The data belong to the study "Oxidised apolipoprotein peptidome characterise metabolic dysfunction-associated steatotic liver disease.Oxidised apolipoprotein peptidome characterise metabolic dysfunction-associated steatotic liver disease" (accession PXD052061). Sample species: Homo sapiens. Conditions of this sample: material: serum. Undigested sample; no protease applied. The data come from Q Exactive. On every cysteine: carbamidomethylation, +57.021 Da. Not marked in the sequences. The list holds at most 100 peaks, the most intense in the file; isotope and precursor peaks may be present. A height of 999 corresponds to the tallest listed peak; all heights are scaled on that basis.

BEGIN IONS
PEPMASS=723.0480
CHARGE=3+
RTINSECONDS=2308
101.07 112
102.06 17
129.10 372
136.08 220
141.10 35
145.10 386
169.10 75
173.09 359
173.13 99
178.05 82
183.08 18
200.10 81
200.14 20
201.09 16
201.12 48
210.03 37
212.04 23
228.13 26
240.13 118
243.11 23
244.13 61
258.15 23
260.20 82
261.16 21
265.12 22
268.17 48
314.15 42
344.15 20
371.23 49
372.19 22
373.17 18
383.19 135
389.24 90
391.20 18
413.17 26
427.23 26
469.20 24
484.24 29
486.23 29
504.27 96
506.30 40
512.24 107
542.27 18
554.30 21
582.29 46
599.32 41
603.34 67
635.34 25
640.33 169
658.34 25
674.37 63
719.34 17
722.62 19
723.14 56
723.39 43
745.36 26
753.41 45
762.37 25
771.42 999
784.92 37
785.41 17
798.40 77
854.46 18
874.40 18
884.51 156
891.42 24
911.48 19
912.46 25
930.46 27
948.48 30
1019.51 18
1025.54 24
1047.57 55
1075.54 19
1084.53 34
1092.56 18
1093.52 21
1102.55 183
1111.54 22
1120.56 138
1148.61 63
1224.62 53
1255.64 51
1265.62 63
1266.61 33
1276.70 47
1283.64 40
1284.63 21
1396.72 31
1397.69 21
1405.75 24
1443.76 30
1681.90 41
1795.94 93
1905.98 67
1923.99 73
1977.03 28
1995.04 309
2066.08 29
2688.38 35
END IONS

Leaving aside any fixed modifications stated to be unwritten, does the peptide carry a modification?
No modifications to list.

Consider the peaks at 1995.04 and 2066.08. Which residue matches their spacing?
The residue matching the gap of 71.04 is alanine (A), residue mass 71.04.

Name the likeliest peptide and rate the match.
TAAQNLYEKTYLPAVDEKL, 0.99

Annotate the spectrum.
imm(Q) 101.07, imm(E) 102.06, imm(Y) 136.08, int PA-CO 141.10, a2 145.10, int PA 169.10, b2 173.09, int AQ 200.10, int NL-CO 200.14, int NL 228.13, int EK-H2O 240.13, int QN 243.11, b3 244.13, int EK 258.15, y2 260.20, int TY 265.12, int PAV 268.17, int AQN 314.15, int VDE 344.15, y3-H2O 371.23, b4 372.19, int DEK 373.17, int PAVD 383.19, y3 389.24, int NLY 391.20, int AQNL 427.23, b5-NH3 469.20, b5 486.23, y4 504.27, int KTYL 506.30, int PAVDE 512.24, b6-NH3 582.29, b6 599.32, y5 603.34, int PAVDEK 640.33, y6 674.37, b7-NH3 745.36, y7-H2O 753.41, b7 762.37, y7 771.42, y13^2 784.92, b8-NH3 874.40, y8 884.51, b8 891.42, b9 1019.51, y9 1047.57, a10 1092.56, b10-H2O 1102.55, b10 1120.56, y10 1148.61, a11 1255.64, b11-H2O 1265.62, b11-H2O isotope 1266.61, b11 1283.64, b12 1396.72, y12 1405.75, y14 1681.90, y15 1795.94, y16-H2O 1905.98, y16 1923.99, y17-H2O 1977.03, y17 1995.04, y18 2066.08